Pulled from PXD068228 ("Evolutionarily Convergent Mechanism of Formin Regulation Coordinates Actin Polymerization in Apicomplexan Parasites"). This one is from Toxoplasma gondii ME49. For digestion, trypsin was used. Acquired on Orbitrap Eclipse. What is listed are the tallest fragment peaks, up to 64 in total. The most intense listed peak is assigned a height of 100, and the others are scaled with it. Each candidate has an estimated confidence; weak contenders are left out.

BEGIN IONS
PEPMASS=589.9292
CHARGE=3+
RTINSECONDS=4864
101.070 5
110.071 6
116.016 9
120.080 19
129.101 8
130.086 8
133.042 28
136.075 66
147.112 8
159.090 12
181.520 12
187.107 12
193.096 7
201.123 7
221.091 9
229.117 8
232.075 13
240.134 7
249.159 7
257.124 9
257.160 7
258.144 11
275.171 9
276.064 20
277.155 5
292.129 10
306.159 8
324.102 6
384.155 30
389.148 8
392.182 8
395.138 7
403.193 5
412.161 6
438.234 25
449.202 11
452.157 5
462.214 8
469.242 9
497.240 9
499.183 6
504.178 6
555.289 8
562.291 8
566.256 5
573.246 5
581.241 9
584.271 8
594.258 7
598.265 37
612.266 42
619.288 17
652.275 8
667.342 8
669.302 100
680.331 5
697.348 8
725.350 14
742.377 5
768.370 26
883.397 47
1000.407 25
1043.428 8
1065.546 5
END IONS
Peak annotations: y1 +K at 147.112; y2 +Q at 275.171; y3 +Y at 438.234; y4 +C(cam) at 598.265; y5 +A at 669.302; y6 +V at 768.370; y7 +D at 883.397; y8 +C(cam) at 1043.428; y11+++ +LDL at 462.214; b2 +YG at 221.091; b3 +Y at 384.155; b4 +L at 497.240; b5 +D at 612.266; b6 +L at 725.350; b8 +C(cam)D at 1000.407; y1-H2O at 129.101; y1-NH3 at 130.086; y2-H2O at 257.160; y2-NH3 at 258.144; y4-NH3 at 581.241; y5-NH3 at 652.275; b5-H2O at 594.258; a2 at 193.096; a4 at 469.242; a5 at 584.271; internal-LD-CO at 201.123; internal-LD at 229.117; internal-AC(cam) at 232.075; internal-YL-CO at 249.159; internal-C(cam)D at 276.064; internal-YL at 277.155; internal-YQ at 292.129; internal-C(cam)Y at 324.102; internal-DLC(cam) at 389.148; internal-YLD at 392.182; internal-AC(cam)Y at 395.138; internal-GYLD at 449.202; internal-C(cam)YQ at 452.157; internal-DLC(cam)D at 504.178; immonium Q at 101.070; immonium C(cam) at 133.042; immonium Y at 136.075
Best candidate: YGYLDLC(cam)DVAC(cam)YQK
Chance of being right: 0.99
Matched intensity: 79%
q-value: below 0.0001
From protein: Rhoptry neck protein RON5 (RON5, S8ERS3)
Protein positions: 792-805
Protein's organism: Toxoplasma gondii
Neutral mass: 1766.766 Da
Order taken from the database: Y1-G2